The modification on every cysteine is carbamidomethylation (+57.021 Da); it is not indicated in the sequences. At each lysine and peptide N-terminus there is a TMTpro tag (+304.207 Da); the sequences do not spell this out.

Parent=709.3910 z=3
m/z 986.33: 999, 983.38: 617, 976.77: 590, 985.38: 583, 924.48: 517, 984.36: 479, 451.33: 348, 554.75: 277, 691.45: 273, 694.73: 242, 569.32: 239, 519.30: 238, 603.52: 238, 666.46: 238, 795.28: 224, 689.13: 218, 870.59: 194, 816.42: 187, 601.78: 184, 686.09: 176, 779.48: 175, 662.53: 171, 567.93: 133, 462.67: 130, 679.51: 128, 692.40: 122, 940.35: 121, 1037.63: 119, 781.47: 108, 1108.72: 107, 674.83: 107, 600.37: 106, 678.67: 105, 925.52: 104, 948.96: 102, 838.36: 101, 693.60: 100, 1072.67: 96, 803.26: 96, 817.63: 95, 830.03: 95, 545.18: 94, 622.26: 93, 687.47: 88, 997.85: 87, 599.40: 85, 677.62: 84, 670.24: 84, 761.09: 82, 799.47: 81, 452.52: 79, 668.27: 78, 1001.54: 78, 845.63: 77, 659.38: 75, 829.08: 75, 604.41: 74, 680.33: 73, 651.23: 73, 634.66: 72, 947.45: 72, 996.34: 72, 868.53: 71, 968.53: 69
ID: YTPEEIAMATVTALRR
Confidence in the match: high, 99%
Error: -0.7 ppm
Explained intensity: 27%
Backbone bonds with an ion: 8 of 15
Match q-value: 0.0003
Taxon: Homo sapiens
Residues the ladder does not order: P3-E4, M8-A9, T10-R15
Fragment annotation:
* 976.77 = b15^2
* 924.48 = b5
* 569.32 = b2
* 666.46 = b3 or y12^2
* 795.28 = b4
* 816.42 = y7
* 601.78 = y11^2
* 779.48 = y14^2
* 1037.63 = b6
* 1108.72 = b7
* 925.52 = b5 iso1
* 830.03 = y15^2
* 599.40 = y5-NH3
* 799.47 = y7-NH3
* 1001.54 = y9-NH3

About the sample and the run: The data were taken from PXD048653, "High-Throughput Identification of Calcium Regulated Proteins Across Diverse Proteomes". The biological material was derived from Homo sapiens. Experimental condition: strain: HEK293T; material: cell lysate, soluble fraction after heating; treatment: thermal gradient 42-62 °C (PISA); fraction: 2. The digestion used trypsin. The instrument in this experiment was Orbitrap Eclipse; ions were fragmented by CID. The fragment scans are low resolution (about ±0.5 m/z).